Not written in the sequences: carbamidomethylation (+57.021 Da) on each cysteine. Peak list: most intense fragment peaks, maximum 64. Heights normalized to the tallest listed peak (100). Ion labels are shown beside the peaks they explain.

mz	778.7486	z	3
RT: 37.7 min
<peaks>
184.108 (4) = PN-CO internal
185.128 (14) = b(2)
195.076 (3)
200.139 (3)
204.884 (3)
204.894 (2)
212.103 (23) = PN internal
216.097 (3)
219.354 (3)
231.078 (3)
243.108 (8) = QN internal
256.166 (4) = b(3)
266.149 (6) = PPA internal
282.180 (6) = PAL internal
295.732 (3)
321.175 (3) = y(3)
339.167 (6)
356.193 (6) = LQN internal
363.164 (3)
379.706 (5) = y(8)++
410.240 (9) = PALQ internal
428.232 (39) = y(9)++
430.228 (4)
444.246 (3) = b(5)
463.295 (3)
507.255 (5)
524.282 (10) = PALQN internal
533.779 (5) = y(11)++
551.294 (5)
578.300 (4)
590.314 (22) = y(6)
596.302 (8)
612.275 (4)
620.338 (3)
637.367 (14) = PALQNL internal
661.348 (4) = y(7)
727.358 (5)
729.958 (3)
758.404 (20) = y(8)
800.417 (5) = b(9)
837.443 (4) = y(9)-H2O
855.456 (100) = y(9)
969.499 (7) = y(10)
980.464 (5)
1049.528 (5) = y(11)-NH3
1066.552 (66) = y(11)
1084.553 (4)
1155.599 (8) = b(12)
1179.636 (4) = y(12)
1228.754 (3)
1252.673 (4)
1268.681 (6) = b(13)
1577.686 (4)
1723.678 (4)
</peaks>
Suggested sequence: LAASTSTPALQNLPNPPAPATSSK
Confidence: secure
PTMs: none; Formula: C101H168N28O35; Calculated monoisotopic mass: 2333.2227 Da; Precursor mass error: +0.5 ppm; Share of listed intensity explained: 81%; Bond coverage: 12 of 23; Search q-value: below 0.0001; Organism: Chaetomium thermophilum; Observed mass: 2333.224 Da

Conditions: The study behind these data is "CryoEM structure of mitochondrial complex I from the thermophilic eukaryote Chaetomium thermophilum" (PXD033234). The sample was prepared from Thermochaetoides thermophila. Recorded for this sample: material: purified mitochondrial complex I. The proteins were cleaved with trypsin. For these measurements the instrument was Orbitrap Fusion Lumos and fragmentation was done by HCD.